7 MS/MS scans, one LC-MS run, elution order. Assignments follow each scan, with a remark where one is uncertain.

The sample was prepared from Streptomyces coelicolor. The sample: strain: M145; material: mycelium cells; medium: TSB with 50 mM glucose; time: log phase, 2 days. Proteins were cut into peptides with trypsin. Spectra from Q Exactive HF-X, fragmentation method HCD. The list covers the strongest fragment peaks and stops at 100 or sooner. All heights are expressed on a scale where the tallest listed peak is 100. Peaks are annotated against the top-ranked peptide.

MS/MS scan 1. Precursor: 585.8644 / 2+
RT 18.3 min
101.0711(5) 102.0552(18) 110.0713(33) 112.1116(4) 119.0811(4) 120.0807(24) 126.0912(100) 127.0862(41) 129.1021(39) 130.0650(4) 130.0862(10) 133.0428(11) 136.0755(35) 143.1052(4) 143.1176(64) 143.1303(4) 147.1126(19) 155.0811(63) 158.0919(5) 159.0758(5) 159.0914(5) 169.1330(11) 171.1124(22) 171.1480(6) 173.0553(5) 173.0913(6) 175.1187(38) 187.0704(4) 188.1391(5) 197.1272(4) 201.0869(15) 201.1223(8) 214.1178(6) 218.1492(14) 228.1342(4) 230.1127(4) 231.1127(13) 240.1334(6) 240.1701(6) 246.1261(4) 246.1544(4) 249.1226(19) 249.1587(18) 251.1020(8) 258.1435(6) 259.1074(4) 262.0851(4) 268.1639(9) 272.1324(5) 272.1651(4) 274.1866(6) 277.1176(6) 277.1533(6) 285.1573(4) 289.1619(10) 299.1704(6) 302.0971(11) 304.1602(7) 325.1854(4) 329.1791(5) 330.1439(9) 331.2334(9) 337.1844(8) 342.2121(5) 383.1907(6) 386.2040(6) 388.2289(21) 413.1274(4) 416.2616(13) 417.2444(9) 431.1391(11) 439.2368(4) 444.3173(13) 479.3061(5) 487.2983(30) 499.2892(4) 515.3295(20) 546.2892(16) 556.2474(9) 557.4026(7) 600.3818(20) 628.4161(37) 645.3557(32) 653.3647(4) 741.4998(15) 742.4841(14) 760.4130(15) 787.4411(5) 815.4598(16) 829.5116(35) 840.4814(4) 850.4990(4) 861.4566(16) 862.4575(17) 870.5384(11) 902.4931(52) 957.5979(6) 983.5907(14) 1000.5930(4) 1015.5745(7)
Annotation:
m/z 129.1021: y1-H2O
m/z 130.0862: y1-NH3
m/z 143.1176: a2
m/z 147.1126: y1
m/z 171.1124: b2
m/z 201.1223: y2-NH3
m/z 218.1492: y2
m/z 325.1854: b3-NH3
m/z 331.2334: y3
m/z 342.2121: b3
m/z 444.3173: y4
m/z 557.4026: y5
m/z 742.4841: y7
m/z 829.5116: y8
m/z 983.5907: y9-NH3
Assignment: AVK[Carbamyl]SNAILLAK (confidence 35%)

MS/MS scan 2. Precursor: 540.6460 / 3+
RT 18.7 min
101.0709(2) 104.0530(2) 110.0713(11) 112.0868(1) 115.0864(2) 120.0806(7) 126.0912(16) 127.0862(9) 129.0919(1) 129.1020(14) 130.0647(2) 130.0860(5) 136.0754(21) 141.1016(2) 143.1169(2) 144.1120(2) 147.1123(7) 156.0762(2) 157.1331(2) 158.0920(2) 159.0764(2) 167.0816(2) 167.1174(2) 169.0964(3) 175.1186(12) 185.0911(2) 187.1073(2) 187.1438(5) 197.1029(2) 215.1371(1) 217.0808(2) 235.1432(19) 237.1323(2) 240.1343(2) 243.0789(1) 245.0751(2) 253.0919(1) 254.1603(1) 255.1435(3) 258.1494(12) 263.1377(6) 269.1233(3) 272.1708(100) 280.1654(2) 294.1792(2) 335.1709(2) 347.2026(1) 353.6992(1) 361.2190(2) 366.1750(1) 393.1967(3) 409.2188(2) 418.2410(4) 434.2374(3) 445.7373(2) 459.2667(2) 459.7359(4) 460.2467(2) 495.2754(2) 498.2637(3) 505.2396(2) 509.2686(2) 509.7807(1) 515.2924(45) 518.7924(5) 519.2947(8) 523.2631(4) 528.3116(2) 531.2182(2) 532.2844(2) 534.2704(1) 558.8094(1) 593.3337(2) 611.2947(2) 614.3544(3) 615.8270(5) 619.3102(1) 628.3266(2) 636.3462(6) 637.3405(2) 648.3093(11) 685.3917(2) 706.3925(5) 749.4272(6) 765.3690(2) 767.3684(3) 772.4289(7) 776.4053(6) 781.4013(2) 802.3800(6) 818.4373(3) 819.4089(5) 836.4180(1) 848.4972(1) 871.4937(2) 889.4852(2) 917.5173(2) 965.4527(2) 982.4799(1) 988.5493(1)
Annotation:
m/z 110.0713: imm H
m/z 112.0868: imm R-NH3
m/z 127.0862: b2-H2O++
m/z 158.0920: y1-NH3
m/z 175.1186: y1
m/z 258.1494: y5++
m/z 347.2026: y3
m/z 366.1750: internal-HDL
m/z 418.2410: y4
m/z 459.2667: b8-H2O++
m/z 495.2754: b9-NH3++
m/z 498.2637: y5-NH3
m/z 515.2924: y5
m/z 523.2631: b4
m/z 593.3337: b11-NH3++
m/z 614.3544: y6
m/z 636.3462: b5
m/z 685.3917: y7
m/z 749.4272: b6
m/z 772.4289: y8
m/z 848.4972: b7
m/z 871.4937: y9
m/z 917.5173: b8-H2O
m/z 988.5493: b9-H2O
Assignment: VK[Carbamyl]HDLIVSAVPATAR (confidence 80%) / [Carbamyl]-VKHDLIVSAVPATAR (confidence 10%)
The site of the modification is ambiguous.

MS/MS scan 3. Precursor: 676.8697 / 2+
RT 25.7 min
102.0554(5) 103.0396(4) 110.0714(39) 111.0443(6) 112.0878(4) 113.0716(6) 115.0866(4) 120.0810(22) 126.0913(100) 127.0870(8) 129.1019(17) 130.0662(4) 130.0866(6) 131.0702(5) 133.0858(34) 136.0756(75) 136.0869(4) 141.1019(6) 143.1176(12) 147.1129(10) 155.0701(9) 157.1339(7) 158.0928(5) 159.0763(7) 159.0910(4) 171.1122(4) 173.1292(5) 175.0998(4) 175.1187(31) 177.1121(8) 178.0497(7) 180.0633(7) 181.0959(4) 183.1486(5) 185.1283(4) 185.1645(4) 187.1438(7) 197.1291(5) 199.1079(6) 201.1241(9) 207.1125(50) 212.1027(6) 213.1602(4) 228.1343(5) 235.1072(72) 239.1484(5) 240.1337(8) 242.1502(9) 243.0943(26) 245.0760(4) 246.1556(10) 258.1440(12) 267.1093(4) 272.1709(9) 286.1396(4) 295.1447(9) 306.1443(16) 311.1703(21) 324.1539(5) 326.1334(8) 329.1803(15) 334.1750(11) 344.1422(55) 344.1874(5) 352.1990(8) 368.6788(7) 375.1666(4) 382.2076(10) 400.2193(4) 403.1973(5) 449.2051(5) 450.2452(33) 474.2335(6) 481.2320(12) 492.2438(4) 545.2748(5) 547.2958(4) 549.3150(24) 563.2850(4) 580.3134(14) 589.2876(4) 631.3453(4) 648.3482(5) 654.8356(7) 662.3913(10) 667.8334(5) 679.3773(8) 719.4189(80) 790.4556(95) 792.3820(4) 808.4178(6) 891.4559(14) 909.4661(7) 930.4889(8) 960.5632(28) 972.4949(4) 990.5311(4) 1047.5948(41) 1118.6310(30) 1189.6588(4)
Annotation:
m/z 112.0878: imm R-NH3
m/z 120.0810: imm F
m/z 126.0913: imm K(ac)-NH3
m/z 136.0756: imm Y
m/z 143.1176: imm K(ac)
m/z 158.0928: y1-NH3
m/z 159.0763: internal-AS
m/z 171.1122: internal-GL
m/z 175.1187: y1
m/z 185.1645: internal-LV-CO
m/z 207.1125: a2
m/z 213.1602: internal-LV
m/z 235.1072: b2
m/z 240.1337: internal-SK[Acetyl]-H2O
m/z 242.1502: internal-K[Acetyl]A
m/z 246.1556: y2
m/z 258.1440: internal-SK[Acetyl]
m/z 306.1443: b3
m/z 311.1703: internal-ASK[Acetyl]-H2O
m/z 329.1803: internal-ASK[Acetyl]
m/z 375.1666: b4-H2O
m/z 400.2193: internal-AASK[Acetyl]
m/z 450.2452: y4
m/z 545.2748: b5-H2O
m/z 549.3150: y5
m/z 563.2850: b5
m/z 662.3913: y6
m/z 719.4189: y7
m/z 790.4556: y8
m/z 960.5632: y9
m/z 1047.5948: y10
m/z 1118.6310: y11
m/z 1189.6588: y12
Assignment: YAASK[Acetyl]AGLVGFAR (confidence 99%)
Calculated mass: 1351.7248 Da
Explained intensity: 60%
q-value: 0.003

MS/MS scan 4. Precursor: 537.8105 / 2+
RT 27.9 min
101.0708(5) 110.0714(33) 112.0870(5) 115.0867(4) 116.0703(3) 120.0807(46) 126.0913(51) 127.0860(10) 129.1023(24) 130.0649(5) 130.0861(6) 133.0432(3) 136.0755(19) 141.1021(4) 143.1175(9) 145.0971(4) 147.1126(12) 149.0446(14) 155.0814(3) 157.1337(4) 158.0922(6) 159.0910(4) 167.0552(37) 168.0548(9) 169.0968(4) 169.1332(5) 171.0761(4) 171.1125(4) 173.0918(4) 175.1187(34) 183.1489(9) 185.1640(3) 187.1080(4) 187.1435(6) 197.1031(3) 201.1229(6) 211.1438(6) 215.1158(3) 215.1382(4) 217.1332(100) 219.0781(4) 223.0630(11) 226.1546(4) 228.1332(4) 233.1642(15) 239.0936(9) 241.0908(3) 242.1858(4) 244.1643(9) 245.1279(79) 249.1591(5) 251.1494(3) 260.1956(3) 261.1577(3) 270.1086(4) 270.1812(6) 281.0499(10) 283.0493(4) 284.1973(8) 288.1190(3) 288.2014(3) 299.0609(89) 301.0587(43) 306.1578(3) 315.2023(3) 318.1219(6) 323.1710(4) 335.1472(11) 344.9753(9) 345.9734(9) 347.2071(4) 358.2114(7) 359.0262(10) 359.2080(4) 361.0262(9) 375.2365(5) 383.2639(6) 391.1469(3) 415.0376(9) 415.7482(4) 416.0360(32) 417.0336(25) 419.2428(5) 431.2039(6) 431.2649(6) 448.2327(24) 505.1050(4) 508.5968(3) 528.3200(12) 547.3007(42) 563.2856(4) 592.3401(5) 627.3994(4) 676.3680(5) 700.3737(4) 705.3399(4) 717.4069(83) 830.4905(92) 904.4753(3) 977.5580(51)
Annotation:
m/z 112.0870: imm R-NH3
m/z 120.0807: imm F
m/z 126.0913: imm K(ac)-NH3
m/z 133.0432: imm C(cam)
m/z 143.1175: imm K(ac)
m/z 158.0922: y1-NH3
m/z 175.1187: y1
m/z 217.1332: a2
m/z 233.1642: internal-FI-CO
m/z 242.1858: internal-K[Acetyl]V-CO
m/z 245.1279: b2
m/z 261.1577: internal-FI
m/z 270.1812: internal-K[Acetyl]V
m/z 284.1973: internal-IK[Acetyl]
m/z 318.1219: y2-NH3
m/z 335.1472: y2
m/z 358.2114: b3
m/z 359.2080: y5++
m/z 383.2639: internal-IK[Acetyl]V
m/z 415.7482: y6++
m/z 431.2039: y3-NH3
m/z 431.2649: internal-FIK[Acetyl]
m/z 448.2327: y3
m/z 528.3200: b4
m/z 547.3007: y4
m/z 700.3737: y5-NH3
m/z 717.4069: y5
m/z 830.4905: y6
m/z 977.5580: y7
Assignment: PFIK[Acetyl]VLC[Carbamidomethyl]R (confidence 99%)
Calculated mass: 1073.6056 Da
Explained intensity: 53%
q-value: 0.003

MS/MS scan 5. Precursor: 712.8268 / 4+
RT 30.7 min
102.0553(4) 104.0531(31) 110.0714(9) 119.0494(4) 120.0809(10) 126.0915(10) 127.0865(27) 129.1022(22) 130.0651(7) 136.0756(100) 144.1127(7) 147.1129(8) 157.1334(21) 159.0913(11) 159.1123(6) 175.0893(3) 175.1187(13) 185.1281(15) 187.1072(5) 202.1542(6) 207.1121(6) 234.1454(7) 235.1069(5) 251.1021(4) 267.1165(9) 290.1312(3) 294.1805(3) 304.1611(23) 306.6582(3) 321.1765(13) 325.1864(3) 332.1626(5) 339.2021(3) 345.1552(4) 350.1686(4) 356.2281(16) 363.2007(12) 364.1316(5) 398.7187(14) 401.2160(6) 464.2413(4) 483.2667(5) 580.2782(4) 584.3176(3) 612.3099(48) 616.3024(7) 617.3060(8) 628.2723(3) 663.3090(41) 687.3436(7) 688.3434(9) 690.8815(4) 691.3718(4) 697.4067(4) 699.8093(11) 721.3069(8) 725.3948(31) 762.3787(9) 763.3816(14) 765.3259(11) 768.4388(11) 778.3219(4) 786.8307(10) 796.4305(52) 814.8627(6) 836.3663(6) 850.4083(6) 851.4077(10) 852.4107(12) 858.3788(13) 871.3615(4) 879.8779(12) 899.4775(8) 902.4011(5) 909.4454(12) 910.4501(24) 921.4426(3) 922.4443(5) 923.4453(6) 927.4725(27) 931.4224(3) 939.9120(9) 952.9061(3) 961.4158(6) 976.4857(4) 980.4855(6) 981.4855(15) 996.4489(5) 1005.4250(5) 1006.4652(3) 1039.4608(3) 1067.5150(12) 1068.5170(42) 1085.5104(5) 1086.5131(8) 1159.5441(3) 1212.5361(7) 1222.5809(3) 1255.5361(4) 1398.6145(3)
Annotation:
m/z 102.0553: imm E
m/z 104.0531: imm M
m/z 110.0714: imm H
m/z 129.1022: y1-H2O
m/z 136.0756: imm Y
m/z 147.1129: y1
m/z 157.1334: internal-LA-CO
m/z 159.0913: imm W
m/z 159.1123: internal-SV-CO
m/z 185.1281: internal-LA
m/z 187.1072: internal-SV
m/z 234.1454: y2
m/z 251.1021: internal-YS
m/z 306.6582: b6++
m/z 321.1765: y3
m/z 332.1626: internal-YSV-H2O
m/z 350.1686: internal-YSV
m/z 363.2007: b7++
m/z 398.7187: b8++
m/z 464.2413: b9++
m/z 483.2667: b5
m/z 580.2782: b11-H2O++
m/z 584.3176: a6
m/z 612.3099: b6
m/z 628.2723: y10++
m/z 721.3069: y11++
m/z 725.3948: b7
m/z 768.4388: a8
m/z 778.3219: y12-NH3++
m/z 786.8307: y12++
m/z 796.4305: b8
m/z 836.3663: y13++
m/z 871.3615: y14-NH3++
m/z 879.8779: y14++
m/z 899.4775: a9
m/z 902.4011: y7
m/z 910.4501: b9-NH3
m/z 927.4725: b9
m/z 952.9061: y15-NH3++
m/z 961.4158: y15++
m/z 1039.4608: y8
m/z 1255.5361: y10
Assignment: RPTGAELAMYSVMWSEHC[Carbamidomethyl]SYK[Carbamyl]SSK (confidence 80%)

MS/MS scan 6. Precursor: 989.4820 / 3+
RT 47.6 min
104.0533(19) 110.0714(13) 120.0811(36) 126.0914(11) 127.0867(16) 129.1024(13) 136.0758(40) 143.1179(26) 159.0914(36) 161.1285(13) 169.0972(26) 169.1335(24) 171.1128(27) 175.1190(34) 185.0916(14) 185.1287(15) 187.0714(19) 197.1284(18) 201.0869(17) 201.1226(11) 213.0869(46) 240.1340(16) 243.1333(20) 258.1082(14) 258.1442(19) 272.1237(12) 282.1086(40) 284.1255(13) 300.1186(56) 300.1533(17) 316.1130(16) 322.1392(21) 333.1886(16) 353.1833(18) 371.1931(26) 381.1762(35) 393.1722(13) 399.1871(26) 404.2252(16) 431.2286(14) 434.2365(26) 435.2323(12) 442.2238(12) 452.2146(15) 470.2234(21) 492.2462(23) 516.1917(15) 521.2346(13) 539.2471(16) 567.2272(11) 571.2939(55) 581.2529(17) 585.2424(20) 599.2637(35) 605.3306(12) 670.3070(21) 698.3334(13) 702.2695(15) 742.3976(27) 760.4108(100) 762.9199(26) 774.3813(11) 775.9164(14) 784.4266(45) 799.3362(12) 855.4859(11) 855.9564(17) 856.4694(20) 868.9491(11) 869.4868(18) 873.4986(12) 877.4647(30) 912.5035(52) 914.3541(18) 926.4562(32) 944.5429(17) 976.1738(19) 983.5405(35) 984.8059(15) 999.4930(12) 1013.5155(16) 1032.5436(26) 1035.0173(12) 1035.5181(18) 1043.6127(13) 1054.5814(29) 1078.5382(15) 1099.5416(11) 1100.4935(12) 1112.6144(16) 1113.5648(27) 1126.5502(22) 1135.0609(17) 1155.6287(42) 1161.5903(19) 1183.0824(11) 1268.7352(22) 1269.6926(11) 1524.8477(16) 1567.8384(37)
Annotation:
m/z 104.0533: imm M
m/z 110.0714: imm H
m/z 159.0914: imm W
m/z 175.1190: y1
m/z 187.0714: b2
m/z 240.1340: internal-SVA-H2O
m/z 258.1442: internal-SVA
m/z 272.1237: internal-AEA
m/z 282.1086: internal-PDS-H2O
m/z 300.1186: internal-PDS
m/z 300.1533: b3
m/z 316.1130: internal-AED
m/z 333.1886: y3
m/z 371.1931: internal-VAEA
m/z 399.1871: internal-PDSV
m/z 434.2365: y4
m/z 470.2234: internal-PDSVA
m/z 571.2939: y5
m/z 581.2529: b6-H2O
m/z 599.2637: b6
m/z 698.3334: b7
m/z 742.3976: y6
m/z 775.9164: y15-NH3++
m/z 784.4266: y15++
m/z 855.4859: y7
m/z 868.9491: y16-NH3++
m/z 877.4647: y16++
m/z 912.5035: y8
m/z 926.4562: y17-NH3++
m/z 983.5405: y9
m/z 999.4930: y18++
m/z 1035.0173: y19++
m/z 1035.5181: y19++ M+1
m/z 1054.5814: y10
m/z 1099.5416: y20++
m/z 1126.5502: y21-NH3++
m/z 1135.0609: y21++
m/z 1155.6287: y11
m/z 1567.8384: y15
Assignment: ADLPDSVAEAEDWPAMLTAAGLK[Carbamyl]HTGTR (confidence 90%)
Calculated mass: 2965.4240 Da
Explained intensity: 45%
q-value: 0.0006

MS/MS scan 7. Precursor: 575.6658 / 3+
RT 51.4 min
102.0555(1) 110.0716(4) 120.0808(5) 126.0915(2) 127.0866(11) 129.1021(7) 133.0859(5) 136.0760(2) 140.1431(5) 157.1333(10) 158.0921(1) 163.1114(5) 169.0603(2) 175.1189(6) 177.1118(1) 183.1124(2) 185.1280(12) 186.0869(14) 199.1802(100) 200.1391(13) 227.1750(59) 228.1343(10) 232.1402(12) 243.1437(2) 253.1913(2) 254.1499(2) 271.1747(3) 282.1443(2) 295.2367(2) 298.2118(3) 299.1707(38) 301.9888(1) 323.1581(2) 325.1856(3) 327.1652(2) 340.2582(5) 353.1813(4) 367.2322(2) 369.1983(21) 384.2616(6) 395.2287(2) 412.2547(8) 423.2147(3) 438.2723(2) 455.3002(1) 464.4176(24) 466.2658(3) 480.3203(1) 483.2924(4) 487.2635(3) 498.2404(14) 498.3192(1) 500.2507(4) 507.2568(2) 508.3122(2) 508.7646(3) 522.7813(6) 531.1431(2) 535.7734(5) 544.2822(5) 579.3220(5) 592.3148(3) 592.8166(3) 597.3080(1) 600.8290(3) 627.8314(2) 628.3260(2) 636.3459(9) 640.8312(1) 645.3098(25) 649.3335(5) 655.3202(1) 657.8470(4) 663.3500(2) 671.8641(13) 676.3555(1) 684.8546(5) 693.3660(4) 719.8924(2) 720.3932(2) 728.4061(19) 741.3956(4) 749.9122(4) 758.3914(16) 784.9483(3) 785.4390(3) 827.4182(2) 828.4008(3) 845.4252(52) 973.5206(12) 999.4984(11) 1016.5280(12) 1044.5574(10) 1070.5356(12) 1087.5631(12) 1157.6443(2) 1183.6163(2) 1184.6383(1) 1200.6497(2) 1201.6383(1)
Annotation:
m/z 102.0555: imm E
m/z 110.0716: imm H
m/z 120.0808: imm F
m/z 157.1333: internal-LA-CO
m/z 158.0921: y1-NH3
m/z 175.1189: y1
m/z 185.1280: internal-LA
m/z 186.0869: internal-AN
m/z 199.1802: a2
m/z 200.1391: internal-NL-CO
m/z 227.1750: b2
m/z 228.1343: internal-NL
m/z 232.1402: y2
m/z 243.1437: internal-AK[Carbamyl]
m/z 298.2118: internal-LLA
m/z 299.1707: internal-LAN
m/z 323.1581: y5++
m/z 340.2582: b3
m/z 369.1983: y3
m/z 412.2547: internal-LLAN
m/z 423.2147: y7++
m/z 498.2404: y4
m/z 500.2507: y8-NH3++
m/z 508.3122: b5-NH3
m/z 508.7646: y8++
m/z 535.7734: y9-NH3++
m/z 544.2822: y9++
m/z 592.3148: y10-NH3++
m/z 592.8166: y10-NH3++ M+1
m/z 600.8290: y10++
m/z 645.3098: y5
m/z 649.3335: y11-NH3++
m/z 657.8470: y11++
m/z 684.8546: y12-NH3++
m/z 693.3660: y12++
m/z 741.3956: y13-NH3++
m/z 749.9122: y13++
m/z 758.3914: y6
m/z 827.4182: y7-H2O
m/z 828.4008: y7-NH3
m/z 845.4252: y7
m/z 999.4984: y8-NH3
m/z 1016.5280: y8
m/z 1070.5356: y9-NH3
m/z 1087.5631: y9
m/z 1183.6163: y10-NH3
m/z 1200.6497: y10
Assignment: LLLANLAK[Carbamyl]SLFEHGR (confidence 90%)
Calculated mass: 1723.9733 Da
Explained intensity: 72%
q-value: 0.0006